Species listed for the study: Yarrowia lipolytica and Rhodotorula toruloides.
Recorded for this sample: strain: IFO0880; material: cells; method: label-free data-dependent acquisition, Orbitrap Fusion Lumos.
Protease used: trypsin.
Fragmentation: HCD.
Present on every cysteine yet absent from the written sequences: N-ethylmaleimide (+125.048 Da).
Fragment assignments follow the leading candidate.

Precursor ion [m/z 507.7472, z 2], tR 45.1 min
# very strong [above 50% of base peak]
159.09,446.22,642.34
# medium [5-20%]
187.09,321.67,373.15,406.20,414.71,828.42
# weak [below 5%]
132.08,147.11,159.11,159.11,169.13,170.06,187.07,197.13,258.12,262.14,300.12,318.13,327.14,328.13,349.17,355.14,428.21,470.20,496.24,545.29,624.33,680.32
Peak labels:
mz,ion
147.11,y1 +K
262.14,y2 +D
349.17,y3 +S
446.22,y4 +P
545.29,y5 +V
642.34,y6 +P
321.67,y6++
828.42,y7 +W
414.71,y7++
187.07,b2 +DA
373.15,b3 +W
470.20,b4 +P
428.21,y4-H2O
624.33,y6-H2O
406.20,y7-NH3++
355.14,b3-H2O
169.13,int(PV-CO)
197.13,int(PV)
258.12,int(AW)
300.12,int(PSD)
496.24,int(PVPSD)
159.09,imm(W)
Candidate sequences:
1) DAWPVPSDK [0.99]
PTMs: none; Error: -1.9 ppm; Share of listed intensity explained: 92%; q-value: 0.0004; Residues the ladder does not order: D1-A2